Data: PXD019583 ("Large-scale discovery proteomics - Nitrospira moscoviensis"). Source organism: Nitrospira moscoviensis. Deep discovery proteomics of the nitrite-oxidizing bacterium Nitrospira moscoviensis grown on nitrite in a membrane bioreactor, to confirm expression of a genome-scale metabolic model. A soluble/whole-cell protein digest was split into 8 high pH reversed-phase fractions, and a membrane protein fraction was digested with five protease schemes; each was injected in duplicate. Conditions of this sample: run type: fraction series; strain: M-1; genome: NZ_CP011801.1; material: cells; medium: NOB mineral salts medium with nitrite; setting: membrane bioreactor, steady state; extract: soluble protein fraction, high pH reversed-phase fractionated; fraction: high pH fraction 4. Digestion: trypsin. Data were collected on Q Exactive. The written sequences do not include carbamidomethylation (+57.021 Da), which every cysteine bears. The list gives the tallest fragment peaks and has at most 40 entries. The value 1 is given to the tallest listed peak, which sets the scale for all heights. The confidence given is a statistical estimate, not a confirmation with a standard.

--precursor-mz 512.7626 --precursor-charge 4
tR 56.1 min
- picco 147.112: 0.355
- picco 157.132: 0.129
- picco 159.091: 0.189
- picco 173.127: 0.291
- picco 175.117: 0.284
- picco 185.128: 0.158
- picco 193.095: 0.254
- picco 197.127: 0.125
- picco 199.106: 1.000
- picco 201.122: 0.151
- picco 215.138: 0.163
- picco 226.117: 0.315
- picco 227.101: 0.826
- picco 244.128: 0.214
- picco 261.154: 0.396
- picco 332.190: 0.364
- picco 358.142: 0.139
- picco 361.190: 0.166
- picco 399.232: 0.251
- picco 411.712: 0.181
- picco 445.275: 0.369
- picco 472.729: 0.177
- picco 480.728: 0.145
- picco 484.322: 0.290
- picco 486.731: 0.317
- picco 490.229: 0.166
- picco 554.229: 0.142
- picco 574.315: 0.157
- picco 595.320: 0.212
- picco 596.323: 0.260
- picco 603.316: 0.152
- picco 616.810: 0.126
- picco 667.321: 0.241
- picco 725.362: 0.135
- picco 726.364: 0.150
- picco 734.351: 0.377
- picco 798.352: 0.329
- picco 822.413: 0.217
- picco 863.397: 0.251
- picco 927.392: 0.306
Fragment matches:
147.112  y1
244.128  y2-NH3
261.154  y2
332.190  y3
445.275  y4
486.731  b8++
574.315  y5
616.810  b10++
Candidate: TNKEYQAHLFEIELANK - probable
Mods: none; Calculated monoisotopic mass: 2047.0375 Da; Precursor mass error: -7.9 ppm; Matched intensity: 22%; Bond coverage: 7 of 16; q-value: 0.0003; Source protein: Uncharacterized protein (NITMOv2_0848, A0A0K2G8J3); Location: 86-102; Neutral mass: 2047.021 Da; Stretches of unproven order: T1-H8, L9-F10, E11-I12